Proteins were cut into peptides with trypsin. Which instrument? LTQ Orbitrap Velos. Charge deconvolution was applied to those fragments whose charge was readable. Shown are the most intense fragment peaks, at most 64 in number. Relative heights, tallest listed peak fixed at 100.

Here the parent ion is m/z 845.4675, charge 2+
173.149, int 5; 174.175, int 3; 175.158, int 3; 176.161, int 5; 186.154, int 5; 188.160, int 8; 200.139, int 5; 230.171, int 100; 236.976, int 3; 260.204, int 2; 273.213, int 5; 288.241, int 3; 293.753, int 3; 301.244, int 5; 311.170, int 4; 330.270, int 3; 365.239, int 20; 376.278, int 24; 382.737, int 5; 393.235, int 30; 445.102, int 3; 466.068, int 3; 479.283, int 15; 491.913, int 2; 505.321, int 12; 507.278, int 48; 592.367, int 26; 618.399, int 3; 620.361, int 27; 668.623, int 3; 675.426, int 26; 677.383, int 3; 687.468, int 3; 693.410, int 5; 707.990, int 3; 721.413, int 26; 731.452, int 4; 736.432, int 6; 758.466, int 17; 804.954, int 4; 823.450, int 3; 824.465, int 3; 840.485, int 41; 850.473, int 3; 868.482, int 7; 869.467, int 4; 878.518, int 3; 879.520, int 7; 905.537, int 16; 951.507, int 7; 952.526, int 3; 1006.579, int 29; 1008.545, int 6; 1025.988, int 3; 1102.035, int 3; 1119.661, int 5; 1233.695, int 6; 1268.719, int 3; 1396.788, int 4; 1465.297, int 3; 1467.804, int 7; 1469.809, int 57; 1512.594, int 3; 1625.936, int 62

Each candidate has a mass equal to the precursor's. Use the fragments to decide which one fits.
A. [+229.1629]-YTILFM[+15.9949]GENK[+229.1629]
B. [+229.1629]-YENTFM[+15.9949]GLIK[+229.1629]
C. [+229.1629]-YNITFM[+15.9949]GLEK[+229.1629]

C, peptide [+229.1629]-YNITFM[+15.9949]GLEK[+229.1629]. Matched b and y ions: 2 for A, 2 for B and 9 for C.

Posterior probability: 0.99
Peak assignments:
m/z 376.278: y1+
m/z 505.321: y2+
m/z 618.399: y3+
m/z 675.426: y4+
m/z 393.235: b1+
m/z 507.278: b2+
m/z 620.361: b3+
m/z 721.413: b4+
m/z 868.482: b5+
m/z 758.466: y5-CH4SO+
m/z 905.537: y6-CH4SO+
m/z 1006.579: y7-CH4SO+
m/z 1119.661: y8-CH4SO+
m/z 850.473: b5-H2O+
m/z 1008.545: b7-CH4SO+
m/z 365.239: a1+
m/z 479.283: a2+
m/z 592.367: a3+
m/z 840.485: a5+
m/z 230.171: whole tag